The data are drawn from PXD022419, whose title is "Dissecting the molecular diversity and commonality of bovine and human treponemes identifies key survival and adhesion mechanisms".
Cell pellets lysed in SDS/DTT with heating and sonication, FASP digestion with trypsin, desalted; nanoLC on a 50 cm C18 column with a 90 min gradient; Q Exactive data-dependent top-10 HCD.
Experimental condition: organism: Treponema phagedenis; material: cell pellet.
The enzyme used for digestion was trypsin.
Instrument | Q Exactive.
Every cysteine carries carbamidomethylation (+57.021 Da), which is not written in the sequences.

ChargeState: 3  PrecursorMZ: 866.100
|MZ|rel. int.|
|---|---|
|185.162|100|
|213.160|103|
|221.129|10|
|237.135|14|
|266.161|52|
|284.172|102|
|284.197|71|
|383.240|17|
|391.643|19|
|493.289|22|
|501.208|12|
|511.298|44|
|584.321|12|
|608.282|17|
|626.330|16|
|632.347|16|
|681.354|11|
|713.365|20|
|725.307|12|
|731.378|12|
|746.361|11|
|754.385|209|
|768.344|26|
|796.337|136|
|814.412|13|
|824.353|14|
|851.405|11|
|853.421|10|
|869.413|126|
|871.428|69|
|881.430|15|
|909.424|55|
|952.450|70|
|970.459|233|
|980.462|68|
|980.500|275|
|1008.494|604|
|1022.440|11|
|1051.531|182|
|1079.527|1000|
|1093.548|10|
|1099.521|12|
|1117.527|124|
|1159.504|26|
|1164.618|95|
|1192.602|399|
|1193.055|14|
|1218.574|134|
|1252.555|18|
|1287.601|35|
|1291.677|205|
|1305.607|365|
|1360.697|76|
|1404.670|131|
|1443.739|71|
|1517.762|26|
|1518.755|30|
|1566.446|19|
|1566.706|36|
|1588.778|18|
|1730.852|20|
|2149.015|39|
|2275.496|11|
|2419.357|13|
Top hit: VIAYHETGHALVSTFTDGADQVHK
Reliability: 0.99
PTMs: none; Intensity explained: 88%; Bond coverage: 19 of 23; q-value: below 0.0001; Observed mass: 2595.278 Da
Explained peaks: a2 = 185.162 | b2 = 213.160 | internal VH = 237.135 | y2-H2O = 266.161 | y2 = 284.172 | b3 = 284.197 | y3 = 383.240 | y4-H2O = 493.289 | internal AYHE = 501.208 | y4 = 511.298 | b5 = 584.321 | y5 = 626.330 | b6 = 713.365 | b14-H2O^2 = 731.378 | y7 = 754.385 | b7 = 814.412 | y8-H2O = 851.405 | b8-H2O = 853.421 | y8 = 869.413 | b8 = 871.428 | y9-H2O = 952.450 | y9 = 970.459 | a9 = 980.500 | b9 = 1008.494 | a10 = 1051.531 | b10 = 1079.527 | y10-H2O = 1099.521 | y10 = 1117.527 | a11 = 1164.618 | b11 = 1192.602 | y11 = 1218.574 | y12-H2O = 1287.601 | b12 = 1291.677 | y12 = 1305.607 | b13-H2O = 1360.697 | y13 = 1404.670 | y14 = 1517.762 | y14+i = 1518.755